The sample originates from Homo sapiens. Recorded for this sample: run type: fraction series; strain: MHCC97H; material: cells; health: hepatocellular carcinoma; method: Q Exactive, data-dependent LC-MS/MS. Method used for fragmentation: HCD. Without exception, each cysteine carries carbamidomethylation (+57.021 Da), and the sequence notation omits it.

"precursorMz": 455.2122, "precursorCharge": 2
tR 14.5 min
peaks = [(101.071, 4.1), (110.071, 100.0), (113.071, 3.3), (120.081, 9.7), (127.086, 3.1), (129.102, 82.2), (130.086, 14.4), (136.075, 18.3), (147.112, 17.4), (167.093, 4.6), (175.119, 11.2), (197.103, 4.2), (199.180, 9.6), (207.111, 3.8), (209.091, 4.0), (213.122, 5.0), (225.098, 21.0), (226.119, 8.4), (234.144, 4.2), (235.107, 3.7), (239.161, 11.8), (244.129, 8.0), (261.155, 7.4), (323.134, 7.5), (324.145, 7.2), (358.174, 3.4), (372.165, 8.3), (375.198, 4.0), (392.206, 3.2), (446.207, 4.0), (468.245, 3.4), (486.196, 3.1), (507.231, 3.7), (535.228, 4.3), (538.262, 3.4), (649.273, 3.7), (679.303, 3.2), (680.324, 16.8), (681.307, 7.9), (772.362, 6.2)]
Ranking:
1. HSFYNNK	0.99
PTMs: none | Matched intensity: 73% | Cleavages seen: 6 of 6 | Taxon: Homo sapiens | Measured neutral mass: 908.410 Da
Explained peaks:
  110.071 immonium H
  120.081 immonium F
  129.102 y1-H2O
  130.086 y1-NH3
  136.075 immonium Y
  147.112 y1
  197.103 a2
  207.111 int(SF-CO)
  225.098 b2
  235.107 int(SF)
  244.129 y2-NH3
  261.155 y2
  358.174 y3-NH3
  372.165 b3
  375.198 y3
  446.207 p-H2O 2+
  507.231 a4
  535.228 b4
  538.262 y4
  649.273 b5
  772.362 y6